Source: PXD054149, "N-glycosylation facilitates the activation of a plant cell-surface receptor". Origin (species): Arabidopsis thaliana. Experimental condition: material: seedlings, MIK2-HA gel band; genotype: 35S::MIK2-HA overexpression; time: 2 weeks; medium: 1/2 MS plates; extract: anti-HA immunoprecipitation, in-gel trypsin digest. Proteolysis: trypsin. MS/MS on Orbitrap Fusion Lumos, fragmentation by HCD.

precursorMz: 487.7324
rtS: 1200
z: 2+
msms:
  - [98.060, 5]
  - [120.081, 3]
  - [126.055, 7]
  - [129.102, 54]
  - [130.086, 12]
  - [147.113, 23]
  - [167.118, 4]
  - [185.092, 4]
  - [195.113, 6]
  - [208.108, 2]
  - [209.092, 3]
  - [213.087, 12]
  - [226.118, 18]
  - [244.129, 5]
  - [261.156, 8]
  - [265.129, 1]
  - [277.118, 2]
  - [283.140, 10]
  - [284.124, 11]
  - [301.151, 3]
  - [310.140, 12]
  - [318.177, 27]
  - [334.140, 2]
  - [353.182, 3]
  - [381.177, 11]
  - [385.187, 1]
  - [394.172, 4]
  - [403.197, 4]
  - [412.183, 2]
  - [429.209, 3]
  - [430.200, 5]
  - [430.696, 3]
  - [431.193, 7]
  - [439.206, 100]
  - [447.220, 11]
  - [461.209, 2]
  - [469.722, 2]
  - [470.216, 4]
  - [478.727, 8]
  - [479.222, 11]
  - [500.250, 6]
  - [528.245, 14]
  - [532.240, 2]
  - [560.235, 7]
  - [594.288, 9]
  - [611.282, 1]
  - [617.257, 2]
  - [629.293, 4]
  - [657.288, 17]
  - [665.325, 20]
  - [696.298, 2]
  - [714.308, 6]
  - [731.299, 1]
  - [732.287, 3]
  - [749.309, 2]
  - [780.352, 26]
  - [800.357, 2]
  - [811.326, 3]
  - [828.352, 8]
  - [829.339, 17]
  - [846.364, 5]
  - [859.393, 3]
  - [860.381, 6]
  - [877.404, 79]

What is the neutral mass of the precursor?
Taking the proton mass 1.00728 off the m/z and then multiplying by 2 gives 973.450 Da.

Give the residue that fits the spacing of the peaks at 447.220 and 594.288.
Delta = 147.068; match: phenylalanine (F) (residue mass 147.068).

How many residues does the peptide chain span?
Its length is 9 residues.

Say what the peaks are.
147.113  y1
261.156  y2
318.177  y3
447.220  y4
594.288  y5
665.325  y6
780.352  y7
877.404  y8
439.206  y8²⁺
195.113  b2
310.140  b3
381.177  b4
528.245  b5
657.288  b6
714.308  b7
828.352  b8
129.102  y1-H2O
130.086  y1-NH3
244.129  y2-NH3
301.151  y3-NH3
429.209  y4-H2O
859.393  y8-H2O
860.381  y8-NH3
430.696  y8-NH3²⁺
696.298  b7-H2O
811.326  b8-NH3
167.118  a2
353.182  a4
500.250  a5
629.293  a6
800.357  a8
478.727  prec-H2O²⁺
479.222  prec-NH3²⁺
185.092  internal PD-CO
213.087  internal PD
277.118  internal FE
284.124  internal PDA
334.140  internal DAF
431.193  internal PDAF
560.235  internal PDAFE
617.257  internal PDAFEG
120.081  imm F

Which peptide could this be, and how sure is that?
PPDAFEGNK
Chance of being right: 99%